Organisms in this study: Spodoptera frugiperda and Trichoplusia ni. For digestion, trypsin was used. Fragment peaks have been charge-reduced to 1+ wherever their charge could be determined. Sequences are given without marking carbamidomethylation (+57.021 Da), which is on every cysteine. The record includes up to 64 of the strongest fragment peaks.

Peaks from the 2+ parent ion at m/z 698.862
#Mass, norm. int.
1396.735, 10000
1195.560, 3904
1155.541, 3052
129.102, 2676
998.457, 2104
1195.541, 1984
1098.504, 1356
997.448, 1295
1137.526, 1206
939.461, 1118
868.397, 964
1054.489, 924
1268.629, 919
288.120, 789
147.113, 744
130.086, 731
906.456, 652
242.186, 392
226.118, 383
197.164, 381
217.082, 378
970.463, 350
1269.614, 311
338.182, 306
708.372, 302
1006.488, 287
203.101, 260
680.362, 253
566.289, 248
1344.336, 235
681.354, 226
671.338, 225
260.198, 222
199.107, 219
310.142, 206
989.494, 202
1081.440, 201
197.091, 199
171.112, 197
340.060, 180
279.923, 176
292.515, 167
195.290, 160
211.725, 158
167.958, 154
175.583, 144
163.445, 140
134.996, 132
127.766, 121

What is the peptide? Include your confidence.
* KLTDMQTSTMIK, firm

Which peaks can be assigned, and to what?
* 1155.54 = y10+
* 129.10 = y1-H2O+
* 1137.53 = b10+
* 939.46 = y8+
* 1054.49 = y9+
* 1268.63 = y11+
* 147.11 = y1+
* 130.09 = y1-NH3+
* 242.19 = b2+
* 1006.49 = b9+
* 680.36 = y6+
* 260.20 = y2+

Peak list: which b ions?
b2, b9 and b10.

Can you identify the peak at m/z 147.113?
The identity of the m/z 147.113 peak is y1+: the last residue (K), charge 1+.